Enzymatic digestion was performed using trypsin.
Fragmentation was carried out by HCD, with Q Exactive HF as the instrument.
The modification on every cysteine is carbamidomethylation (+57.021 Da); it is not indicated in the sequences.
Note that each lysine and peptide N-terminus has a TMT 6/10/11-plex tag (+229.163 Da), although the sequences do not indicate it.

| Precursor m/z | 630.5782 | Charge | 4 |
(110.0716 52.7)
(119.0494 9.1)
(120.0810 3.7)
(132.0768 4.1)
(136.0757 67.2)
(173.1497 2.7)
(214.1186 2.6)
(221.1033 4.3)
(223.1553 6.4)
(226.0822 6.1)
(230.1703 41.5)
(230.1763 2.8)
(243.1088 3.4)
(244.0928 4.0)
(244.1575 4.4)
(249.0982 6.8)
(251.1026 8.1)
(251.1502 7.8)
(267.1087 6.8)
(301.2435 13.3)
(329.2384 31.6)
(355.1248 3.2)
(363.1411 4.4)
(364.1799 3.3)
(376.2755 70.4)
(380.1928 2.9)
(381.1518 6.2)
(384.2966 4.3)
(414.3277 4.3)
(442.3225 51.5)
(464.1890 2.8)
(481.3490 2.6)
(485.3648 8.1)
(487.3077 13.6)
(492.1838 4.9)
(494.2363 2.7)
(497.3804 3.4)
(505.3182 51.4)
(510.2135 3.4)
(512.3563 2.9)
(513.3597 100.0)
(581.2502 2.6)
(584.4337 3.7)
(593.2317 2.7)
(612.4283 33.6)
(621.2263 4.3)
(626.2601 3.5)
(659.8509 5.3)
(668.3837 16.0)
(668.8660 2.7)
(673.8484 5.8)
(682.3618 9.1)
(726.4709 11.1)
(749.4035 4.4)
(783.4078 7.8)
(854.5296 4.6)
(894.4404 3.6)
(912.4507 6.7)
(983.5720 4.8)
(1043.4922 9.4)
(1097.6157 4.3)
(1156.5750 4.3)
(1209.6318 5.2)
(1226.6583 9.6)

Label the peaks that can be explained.
376.2755 [y1 +K], 505.3182 [y2 +E], 668.3837 [y3 +Y], 783.4078 [y4 +D], 912.4507 [y5 +E], 1043.4922 [y6 +M], 1156.5750 [y7 +L], 329.2384 [b1 +V], 442.3225 [b2 +L], 513.3597 [b3 +A], 612.4283 [b4 +V], 726.4709 [b5 +N], 854.5296 [b6 +Q], 983.5720 [b7 +E], 1097.6157 [b8 +N], 1226.6583 [b9 +E], 682.3618 [b10^2 +H], 487.3077 [y2-H2O], 244.1575 [y2-H2O^2], 894.4404 [y5-H2O], 1209.6318 [b9-NH3], 673.8484 [b10-NH3^2], 301.2435 [a1], 414.3277 [a2], 485.3648 [a3], 584.4337 [a4], 214.1186 [int VN], 223.1553 [int HL-CO], 226.0822 [int EN-H2O], 243.1088 [int NQ], 244.0928 [int EN], 249.0982 [int EH-H2O], 251.1502 [int HL], 267.1087 [int EH], 363.1411 [int NEH-H2O], 380.1928 [int EHL], 381.1518 [int NEH], 494.2363 [int NEHL], 110.0716 [imm. H], 136.0757 [imm. Y], 230.1703 [whole tag]

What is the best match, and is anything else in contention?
{"VLAVNQENEHLMEDYEK": "firm"}

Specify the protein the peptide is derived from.
Alpha-actinin-4 (ACTN4, O43707), residues 284 to 300.